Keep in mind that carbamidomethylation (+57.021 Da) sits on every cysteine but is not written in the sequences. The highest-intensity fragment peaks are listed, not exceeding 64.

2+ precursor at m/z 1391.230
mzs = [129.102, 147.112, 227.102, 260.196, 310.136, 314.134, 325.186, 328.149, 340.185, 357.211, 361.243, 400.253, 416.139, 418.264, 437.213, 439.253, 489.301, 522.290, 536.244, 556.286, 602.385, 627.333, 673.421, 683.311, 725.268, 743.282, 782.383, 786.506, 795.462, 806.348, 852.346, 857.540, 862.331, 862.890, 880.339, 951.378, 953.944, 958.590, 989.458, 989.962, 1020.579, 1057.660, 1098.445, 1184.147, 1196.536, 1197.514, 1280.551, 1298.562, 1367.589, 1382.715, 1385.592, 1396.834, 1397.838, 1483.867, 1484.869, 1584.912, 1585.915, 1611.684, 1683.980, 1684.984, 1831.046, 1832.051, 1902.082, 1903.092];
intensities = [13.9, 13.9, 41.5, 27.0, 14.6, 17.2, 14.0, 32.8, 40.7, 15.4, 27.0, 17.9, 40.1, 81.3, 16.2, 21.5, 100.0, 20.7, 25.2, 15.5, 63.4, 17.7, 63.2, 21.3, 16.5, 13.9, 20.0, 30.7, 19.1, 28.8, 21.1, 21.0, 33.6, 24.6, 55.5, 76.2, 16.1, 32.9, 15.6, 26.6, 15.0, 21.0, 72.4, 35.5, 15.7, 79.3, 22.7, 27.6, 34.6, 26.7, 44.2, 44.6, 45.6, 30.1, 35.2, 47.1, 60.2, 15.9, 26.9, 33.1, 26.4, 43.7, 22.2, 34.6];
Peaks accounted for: 129.102 y1-H2O, 147.112 y1, 227.102 internal-PE, 260.196 y2, 310.136 internal-PET-H2O, 314.134 internal-SPE, 328.149 internal-PET, 340.185 internal-PEI, 357.211 internal-TALA, 361.243 y3, 400.253 y4-H2O, 416.139 b4, 418.264 y4, 439.253 internal-PEIV, 489.301 y5, 536.244 internal-PETHA, 602.385 y6, 673.421 y7, 683.311 internal-PETHAF, 725.268 b7-H2O, 743.282 b7, 786.506 y8, 806.348 b15(2+), 852.346 a8, 857.540 y9, 862.331 b8-H2O, 862.890 b16(2+), 880.339 b8, 951.378 b9, 953.944 b18-H2O(2+), 958.590 y10, 989.458 b19-H2O(2+), 989.962 b19-H2O(2+) iso1, 1057.660 y11, 1098.445 b10, 1197.514 b11, 1280.551 b12-H2O, 1298.562 b12, 1367.589 b13-H2O, 1385.592 b13, 1396.834 y14, 1397.838 y14 iso1, 1483.867 y15, 1484.869 y15 iso1, 1584.912 y16, 1585.915 y16 iso1, 1611.684 b15, 1683.980 y17, 1684.984 y17 iso1, 1831.046 y18, 1832.051 y18 iso1, 1902.082 y19, 1903.092 y19 iso1
Candidate peptides:
1. N(deam)DANPETHAFVTSPEIVTALAIAGTLK, 0.70
2. NDAN(deam)PETHAFVTSPEIVTALAIAGTLK, 0.20
Taxon: Homo sapiens; Neutral mass: 2780.445 Da

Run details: Derived from Homo sapiens. The sample: clinical group: histologically normal; time: adult; material: heart; extract: SDS-PAGE gel protein fractionation; method: gel fractionation, LTQ Orbitrap Elite; fraction: 09. The sample was digested using trypsin. Fragmentation used: HCD.